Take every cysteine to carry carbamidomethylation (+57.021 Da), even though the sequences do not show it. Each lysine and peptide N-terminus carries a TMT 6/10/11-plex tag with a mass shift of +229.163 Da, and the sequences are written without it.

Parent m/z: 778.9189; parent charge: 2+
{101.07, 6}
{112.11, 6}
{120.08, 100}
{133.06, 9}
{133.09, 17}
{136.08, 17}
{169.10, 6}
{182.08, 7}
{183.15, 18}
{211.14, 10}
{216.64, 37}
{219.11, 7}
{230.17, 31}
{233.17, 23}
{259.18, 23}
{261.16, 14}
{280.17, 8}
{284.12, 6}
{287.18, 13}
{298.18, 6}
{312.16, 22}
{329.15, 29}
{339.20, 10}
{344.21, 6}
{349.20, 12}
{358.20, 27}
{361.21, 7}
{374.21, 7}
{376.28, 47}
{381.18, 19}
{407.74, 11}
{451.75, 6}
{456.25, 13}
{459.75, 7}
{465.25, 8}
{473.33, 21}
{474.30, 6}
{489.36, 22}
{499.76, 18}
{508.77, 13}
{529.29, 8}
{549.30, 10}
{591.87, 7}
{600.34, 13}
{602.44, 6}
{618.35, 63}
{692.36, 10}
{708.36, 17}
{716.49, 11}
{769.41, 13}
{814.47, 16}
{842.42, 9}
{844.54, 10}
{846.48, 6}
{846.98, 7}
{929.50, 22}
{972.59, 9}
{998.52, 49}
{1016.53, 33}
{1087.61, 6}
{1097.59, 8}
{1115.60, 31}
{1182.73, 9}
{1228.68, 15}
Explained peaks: 182.08 [y1+], 329.15 [y2+], 361.21 [b1+], 618.35 [b4+], 814.47 [b6+], 929.50 [b7+], 1016.53 [b8+], 1115.60 [b9+], 1228.68 [b10+], 600.34 [b4-H2O+], 998.52 [b8-H2O+], 1097.59 [b9-H2O+], 1087.61 [a9+], 312.16 [int(PVD)], 120.08 [Imm-F], 136.08 [Imm-Y], 230.17 [intact tag]
Best match: MLGSPVDSVLFY - 99%
PTMs: only the fixed ones
Molecular formula: C70[13C]4H114N13[15N]O20S
Explained intensity: 44%
Bond coverage: 8 of 11
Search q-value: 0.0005
From protein: Catenin beta-1 (Ctnnb1, Q9WU82)
Position in protein: 243-254
Organism: Rattus norvegicus
Precursor neutral mass: 1555.823 Da
Order not fixed by the main ion series: L2-S4, P5-V6

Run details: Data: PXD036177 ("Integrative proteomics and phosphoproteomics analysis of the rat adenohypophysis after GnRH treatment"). Taxonomy: Rattus norvegicus. Recorded for this sample: material: adenohypophysis; multiplexed conditions: negative control and GnRH (gonadorelin) treated. enzyme=trypsin. For these measurements the instrument was Q Exactive HF and fragmentation was done by HCD.